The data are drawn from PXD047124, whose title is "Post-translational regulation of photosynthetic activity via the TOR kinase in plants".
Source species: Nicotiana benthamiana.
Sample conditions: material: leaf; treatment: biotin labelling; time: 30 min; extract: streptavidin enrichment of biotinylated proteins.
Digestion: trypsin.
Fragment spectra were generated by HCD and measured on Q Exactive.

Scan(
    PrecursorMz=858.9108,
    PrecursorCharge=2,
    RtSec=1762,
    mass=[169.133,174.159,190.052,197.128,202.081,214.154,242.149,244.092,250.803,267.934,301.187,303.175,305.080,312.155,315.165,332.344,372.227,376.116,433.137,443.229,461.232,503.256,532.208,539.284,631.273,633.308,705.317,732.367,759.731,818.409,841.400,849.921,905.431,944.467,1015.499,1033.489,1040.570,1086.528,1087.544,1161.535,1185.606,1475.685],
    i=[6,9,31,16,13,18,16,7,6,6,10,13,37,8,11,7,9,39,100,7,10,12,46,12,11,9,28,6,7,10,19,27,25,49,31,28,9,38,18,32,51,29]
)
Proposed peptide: [Acetyl]-M[Oxidation]DAGVVAAPVDATAENK
P(correct): 99%
Close rivals: -
Modifications: acetylation on the N-terminus and oxidation on M1
Formula: C71H117N19O28S
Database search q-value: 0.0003
Observed mass: 1715.807 Da
Stretches of unproven order: P9-T13, A14-K17
Peak labels: 169.133 PV-CO internal, 190.052 b(1), 197.128 PV internal, 244.092 EN internal, 305.080 b(2), 312.155 PVD internal, 376.116 b(3), 433.137 b(4), 443.229 y(4)-H2O, 461.232 y(4), 532.208 b(5), 631.273 b(6), 944.467 y(9), 1015.499 y(10), 1086.528 y(11), 1185.606 y(12)
Apparently also in the isolation window: QISNLQQSISDAEQR [z=2] - 242.149 b(2), 303.175 y(2), 503.256 y(4), 705.317 y(6), 905.431 y(8), 1033.489 y(9)